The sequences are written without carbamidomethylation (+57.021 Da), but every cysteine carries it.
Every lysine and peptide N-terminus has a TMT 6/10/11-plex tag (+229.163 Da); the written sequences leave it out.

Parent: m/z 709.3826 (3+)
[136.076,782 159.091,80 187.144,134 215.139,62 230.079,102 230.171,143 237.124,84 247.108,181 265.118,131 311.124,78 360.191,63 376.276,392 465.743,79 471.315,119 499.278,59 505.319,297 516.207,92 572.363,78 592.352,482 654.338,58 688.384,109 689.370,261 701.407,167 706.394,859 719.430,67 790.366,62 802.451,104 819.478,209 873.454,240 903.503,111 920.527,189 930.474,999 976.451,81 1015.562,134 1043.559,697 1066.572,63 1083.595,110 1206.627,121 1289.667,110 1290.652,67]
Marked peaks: 376.276 = y1, 505.319 = y2, 592.352 = y3, 706.394 = y4, 819.478 = y5, 920.527 = y6, 1083.595 = y7, 471.315 = b2, 572.363 = b3, 701.407 = b4, 873.454 = b6, 930.474 = b7, 1043.559 = b8, 1206.627 = b9, 688.384 = y4-H2O, 689.370 = y4-NH3, 802.451 = y5-NH3, 903.503 = y6-NH3, 1066.572 = y7-NH3, 1289.667 = b10-H2O, 1290.652 = b10-NH3, 1015.562 = a8, 187.144 = int TL-CO, 215.139 = int TL, 230.079 = int GDG, 237.124 = int YT-CO, 247.108 = int YT-H2O, 265.118 = int YT, 136.076 = immonium Y, 230.171 = tag ion
Proposed sequence: LQTEGDGIYTLNSEK - 0.99
Modifications: only the fixed ones
Molecular formula: C87[13C]8H154N20[15N]2O32
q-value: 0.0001
Protein match: Haptoglobin (Hp, P06866)
Location: 58-72
Order not fixed by the main ion series: L1-Q2, G5-D6

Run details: The sample is from Rattus norvegicus. Sample conditions: material: adenohypophysis; multiplexed conditions: negative control and GnRH (gonadorelin) treated. The enzyme used for digestion was trypsin. Spectra from Q Exactive HF, fragmentation method HCD.